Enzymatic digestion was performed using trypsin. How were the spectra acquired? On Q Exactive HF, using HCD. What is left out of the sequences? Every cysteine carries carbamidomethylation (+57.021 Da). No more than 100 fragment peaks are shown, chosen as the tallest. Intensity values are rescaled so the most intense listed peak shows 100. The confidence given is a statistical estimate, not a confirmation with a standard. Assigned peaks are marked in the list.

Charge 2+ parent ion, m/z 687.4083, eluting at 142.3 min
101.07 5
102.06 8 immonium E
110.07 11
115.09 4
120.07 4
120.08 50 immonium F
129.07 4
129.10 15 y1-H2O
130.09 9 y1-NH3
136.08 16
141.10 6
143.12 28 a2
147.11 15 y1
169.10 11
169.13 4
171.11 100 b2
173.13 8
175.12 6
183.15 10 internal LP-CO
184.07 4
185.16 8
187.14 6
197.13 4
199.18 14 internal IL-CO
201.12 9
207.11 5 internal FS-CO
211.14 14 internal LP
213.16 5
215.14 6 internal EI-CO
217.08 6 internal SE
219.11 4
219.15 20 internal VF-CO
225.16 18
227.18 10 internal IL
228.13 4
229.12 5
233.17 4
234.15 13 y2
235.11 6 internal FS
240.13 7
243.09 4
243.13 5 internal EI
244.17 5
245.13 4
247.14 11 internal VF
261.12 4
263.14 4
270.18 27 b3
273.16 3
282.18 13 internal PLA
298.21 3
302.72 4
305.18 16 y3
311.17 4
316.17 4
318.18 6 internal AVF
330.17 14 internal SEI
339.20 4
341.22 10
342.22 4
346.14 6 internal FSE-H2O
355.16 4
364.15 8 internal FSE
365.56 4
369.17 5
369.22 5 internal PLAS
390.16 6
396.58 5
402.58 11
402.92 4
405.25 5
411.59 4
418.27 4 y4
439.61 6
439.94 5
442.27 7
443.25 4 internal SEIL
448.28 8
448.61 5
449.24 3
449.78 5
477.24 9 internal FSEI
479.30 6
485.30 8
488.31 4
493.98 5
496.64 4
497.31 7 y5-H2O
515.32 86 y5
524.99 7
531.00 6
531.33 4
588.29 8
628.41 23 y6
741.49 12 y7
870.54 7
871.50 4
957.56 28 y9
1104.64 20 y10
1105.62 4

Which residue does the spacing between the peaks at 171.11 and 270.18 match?
The match is valine (V): gap 99.07, residue mass 99.07.

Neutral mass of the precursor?
1372.802 Da, from (m/z − 1.00728) × 2.

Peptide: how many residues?
Its length is 13 residues.

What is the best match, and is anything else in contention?
VAVFSEILPLASK
Match confidence: very high, 99%
Could also be: nothing close

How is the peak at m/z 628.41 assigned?
That's y6 at m/z 628.41, in other words the last 6 residues (LPLASK), charge 1+.